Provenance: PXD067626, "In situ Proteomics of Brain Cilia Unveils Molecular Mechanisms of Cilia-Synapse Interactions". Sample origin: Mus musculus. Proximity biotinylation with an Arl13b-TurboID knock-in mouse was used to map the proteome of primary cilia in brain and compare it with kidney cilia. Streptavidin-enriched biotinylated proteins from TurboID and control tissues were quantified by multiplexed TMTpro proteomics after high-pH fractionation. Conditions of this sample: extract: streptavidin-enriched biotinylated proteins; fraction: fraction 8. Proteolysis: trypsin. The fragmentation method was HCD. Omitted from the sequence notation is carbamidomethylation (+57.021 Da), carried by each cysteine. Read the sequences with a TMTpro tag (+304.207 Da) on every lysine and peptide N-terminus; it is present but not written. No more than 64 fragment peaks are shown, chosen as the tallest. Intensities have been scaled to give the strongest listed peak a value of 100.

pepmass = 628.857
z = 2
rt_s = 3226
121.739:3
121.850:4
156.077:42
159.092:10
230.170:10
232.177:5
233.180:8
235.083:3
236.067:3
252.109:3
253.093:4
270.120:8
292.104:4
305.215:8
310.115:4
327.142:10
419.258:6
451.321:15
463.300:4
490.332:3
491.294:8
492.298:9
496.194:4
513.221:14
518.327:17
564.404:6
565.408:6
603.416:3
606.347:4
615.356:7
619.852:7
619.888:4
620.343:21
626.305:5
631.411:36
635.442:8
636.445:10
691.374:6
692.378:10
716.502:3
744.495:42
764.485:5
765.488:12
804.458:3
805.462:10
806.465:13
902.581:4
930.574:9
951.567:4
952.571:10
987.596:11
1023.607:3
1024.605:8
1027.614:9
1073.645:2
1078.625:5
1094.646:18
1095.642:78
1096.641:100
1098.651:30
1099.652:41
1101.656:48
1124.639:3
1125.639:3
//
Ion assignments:
m/z 744.495: b4
m/z 156.077: y1
m/z 631.411: b3
m/z 620.343: precursor-NH3²⁺
m/z 518.327: b2
m/z 513.221: y4
m/z 987.596: b6
m/z 327.142: y3
m/z 159.092: W immonium
m/z 930.574: b5
m/z 270.120: y2
m/z 305.215: tag ion
m/z 619.852: precursor-H2O²⁺
m/z 419.258: b1
m/z 626.305: y5
m/z 310.115: y3-NH3
m/z 496.194: y4-NH3
m/z 253.093: y2-NH3
m/z 902.581: a5
m/z 252.109: y2-H2O
m/z 603.416: a3
m/z 490.332: a2
m/z 716.502: a4
Top hit: NVIIWGNH (99%)
Modifications: only the fixed ones; Elemental formula: C52[13C]7H90N14[15N]2O14; Calculated mass: 1255.6998 Da; Intensity explained: 33%; Protein's organism: Mus musculus; Termini: one end was not made by the enzyme; Order not shown by the fragments: none